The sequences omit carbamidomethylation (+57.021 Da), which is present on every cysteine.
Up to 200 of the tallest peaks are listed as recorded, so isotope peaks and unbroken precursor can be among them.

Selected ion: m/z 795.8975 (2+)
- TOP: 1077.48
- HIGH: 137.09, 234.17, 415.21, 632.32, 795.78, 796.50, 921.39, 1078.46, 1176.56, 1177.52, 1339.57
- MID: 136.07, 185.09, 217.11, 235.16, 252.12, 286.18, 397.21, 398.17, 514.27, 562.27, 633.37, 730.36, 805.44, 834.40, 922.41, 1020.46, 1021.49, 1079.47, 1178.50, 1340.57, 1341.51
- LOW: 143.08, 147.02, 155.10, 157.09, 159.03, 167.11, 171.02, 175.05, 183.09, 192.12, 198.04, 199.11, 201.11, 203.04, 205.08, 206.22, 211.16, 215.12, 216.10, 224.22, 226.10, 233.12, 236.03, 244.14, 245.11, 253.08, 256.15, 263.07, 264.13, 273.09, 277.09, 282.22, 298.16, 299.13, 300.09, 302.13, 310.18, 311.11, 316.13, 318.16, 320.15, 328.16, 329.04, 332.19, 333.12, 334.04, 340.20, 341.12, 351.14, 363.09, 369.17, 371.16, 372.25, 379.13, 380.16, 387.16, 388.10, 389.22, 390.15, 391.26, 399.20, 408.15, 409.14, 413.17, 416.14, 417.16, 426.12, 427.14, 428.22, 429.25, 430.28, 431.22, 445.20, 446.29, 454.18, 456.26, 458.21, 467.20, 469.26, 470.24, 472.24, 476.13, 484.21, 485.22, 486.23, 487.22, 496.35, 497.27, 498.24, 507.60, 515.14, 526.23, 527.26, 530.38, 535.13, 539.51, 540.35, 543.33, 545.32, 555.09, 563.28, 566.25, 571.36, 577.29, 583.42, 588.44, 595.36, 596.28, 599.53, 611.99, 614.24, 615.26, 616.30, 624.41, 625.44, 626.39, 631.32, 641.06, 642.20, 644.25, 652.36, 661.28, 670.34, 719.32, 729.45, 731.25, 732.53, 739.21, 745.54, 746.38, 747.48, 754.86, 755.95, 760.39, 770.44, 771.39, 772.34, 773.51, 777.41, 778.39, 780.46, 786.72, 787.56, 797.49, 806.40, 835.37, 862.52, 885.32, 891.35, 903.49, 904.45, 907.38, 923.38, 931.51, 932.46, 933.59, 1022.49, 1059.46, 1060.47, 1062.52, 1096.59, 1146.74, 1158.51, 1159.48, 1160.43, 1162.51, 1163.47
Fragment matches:
185.09	y1
332.19	y2
389.22	y3
446.29	y4
545.32	y5
632.32	y6
747.48	y7
834.40	y8
921.39	y9
1020.46	y10
1077.48	y11
1176.56	y12
1339.57	y13
252.12	b2
415.21	b3
514.27	b4
571.36	b5
670.34	b6
167.11	y1-H2O
428.22	y4-H2O
730.36	y7-NH3
1059.46	y11-H2O
1158.51	y12-H2O
234.17	b2-H2O
397.21	b3-H2O
652.36	b6-H2O
387.16	a3
486.23	a4
136.07	imm Y
416.14	b3 13C
515.14	b4 13C
633.37	y6 13C
731.25	y7-NH3 13C
835.37	y8 13C
922.41	y9 13C
1021.49	y10 13C
1078.46	y11 13C
1177.52	y12 13C
1340.57	y13 13C
Possible identities: {"DK(+8.01)YVGVSSDSVGGFR(+10.01)": "very strong, 99%"}
Calculated monoisotopic mass: 1589.7805 Da; Precursor mass error: -0.0 ppm; Share of listed intensity explained: 48%; Protein: Clathrin interactor 1 (CLINT1, Q14677); Position in protein: 157-171; Taxon: Homo sapiens; Stretches of unproven order: D1-K2

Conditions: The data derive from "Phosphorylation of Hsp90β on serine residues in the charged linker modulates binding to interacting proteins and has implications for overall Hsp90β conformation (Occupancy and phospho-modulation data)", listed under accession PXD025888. Biological source: Homo sapiens. Instrument for these spectra: Orbitrap Fusion. Low-resolution MS/MS; allow 0.5 m/z on fragment masses.